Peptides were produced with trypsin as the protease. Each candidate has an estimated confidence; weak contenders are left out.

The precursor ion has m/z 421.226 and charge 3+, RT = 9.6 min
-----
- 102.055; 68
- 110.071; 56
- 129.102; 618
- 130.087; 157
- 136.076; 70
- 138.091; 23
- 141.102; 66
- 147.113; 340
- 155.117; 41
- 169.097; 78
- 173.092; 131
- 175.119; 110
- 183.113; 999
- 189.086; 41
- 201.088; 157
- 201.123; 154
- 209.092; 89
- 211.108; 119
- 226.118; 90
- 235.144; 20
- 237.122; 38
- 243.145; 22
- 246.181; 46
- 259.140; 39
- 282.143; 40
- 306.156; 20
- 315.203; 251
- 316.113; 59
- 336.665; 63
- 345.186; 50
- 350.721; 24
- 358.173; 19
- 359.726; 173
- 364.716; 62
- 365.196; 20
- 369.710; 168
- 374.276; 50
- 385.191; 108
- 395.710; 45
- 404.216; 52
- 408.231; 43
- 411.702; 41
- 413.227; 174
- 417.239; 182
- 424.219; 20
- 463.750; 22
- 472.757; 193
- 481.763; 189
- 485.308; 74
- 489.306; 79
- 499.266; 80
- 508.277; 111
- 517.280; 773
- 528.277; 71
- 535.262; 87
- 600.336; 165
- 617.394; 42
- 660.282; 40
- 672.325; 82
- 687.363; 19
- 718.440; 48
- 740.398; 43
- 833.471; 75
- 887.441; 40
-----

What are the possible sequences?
{"EVAEDTKDKVK": "confident, 99%"}

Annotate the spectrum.
147.11 (y1) | 246.18 (y2) | 374.28 (y3) | 489.31 (y4) | 617.39 (y5) | 718.44 (y6) | 359.73 (y6 2+) | 833.47 (y7) | 417.24 (y7 2+) | 481.76 (y8 2+) | 517.28 (y9 2+) | 345.19 (y9 3+) | 129.10 (y1-H2O) | 130.09 (y1-NH3) | 350.72 (y6-H2O 2+) | 408.23 (y7-H2O 2+) | 472.76 (y8-H2O 2+) | 508.28 (y9-H2O 2+) | 211.11 (b2-H2O) | 282.14 (b3-H2O) | 102.06 (a1) | 201.12 (a2) | 316.11 (AED internal)